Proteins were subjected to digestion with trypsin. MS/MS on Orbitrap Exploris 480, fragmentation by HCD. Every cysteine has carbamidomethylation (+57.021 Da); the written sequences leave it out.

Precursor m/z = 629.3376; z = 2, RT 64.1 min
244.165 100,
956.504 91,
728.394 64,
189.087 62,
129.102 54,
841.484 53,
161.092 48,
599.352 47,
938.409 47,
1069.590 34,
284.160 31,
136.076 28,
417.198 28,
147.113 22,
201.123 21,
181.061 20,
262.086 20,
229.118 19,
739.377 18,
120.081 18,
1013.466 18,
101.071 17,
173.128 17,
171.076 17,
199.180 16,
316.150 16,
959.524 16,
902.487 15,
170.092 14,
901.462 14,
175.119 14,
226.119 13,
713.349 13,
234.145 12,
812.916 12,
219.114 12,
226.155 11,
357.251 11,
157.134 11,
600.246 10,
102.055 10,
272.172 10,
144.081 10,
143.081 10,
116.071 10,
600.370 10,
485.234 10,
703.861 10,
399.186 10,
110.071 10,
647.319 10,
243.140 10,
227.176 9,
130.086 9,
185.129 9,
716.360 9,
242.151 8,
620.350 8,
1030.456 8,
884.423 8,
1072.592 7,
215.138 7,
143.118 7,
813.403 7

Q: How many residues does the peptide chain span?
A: 12 residues in total.

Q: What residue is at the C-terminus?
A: Lysine, i.e. K.

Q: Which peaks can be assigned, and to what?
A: {"244.165": "y2", "956.504": "y9", "728.394": "y7", "189.087": "b2", "129.102": "y1-H2O", "841.484": "y8", "161.092": "a2", "599.352": "y6", "1069.590": "y10", "284.160": "b3-H2O", "417.198": "b4", "147.113": "y1", "201.123": "int(SL)", "229.118": "int(LD)", "173.128": "int(SL-CO)", "171.076": "b2-H2O", "316.150": "int(SLD)", "226.155": "y2-H2O", "357.251": "y3", "157.134": "int(AL-CO)", "102.055": "imm(E)", "399.186": "b4-H2O", "130.086": "y1-NH3", "185.129": "int(AL)"}

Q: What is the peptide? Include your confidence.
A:
1. TSLDLEGNALPK, 0.99

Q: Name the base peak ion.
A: The peak at m/z 244.165 belongs to y2, i.e. the last 2 residues (PK), charge 1+.

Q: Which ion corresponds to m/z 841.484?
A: The signal at m/z 841.484 corresponds to y8, namely the last 8 residues (LEGNALPK), charge 1+.

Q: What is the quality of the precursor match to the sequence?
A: Error in ppm: -0.5 (calculated m/z 629.3379).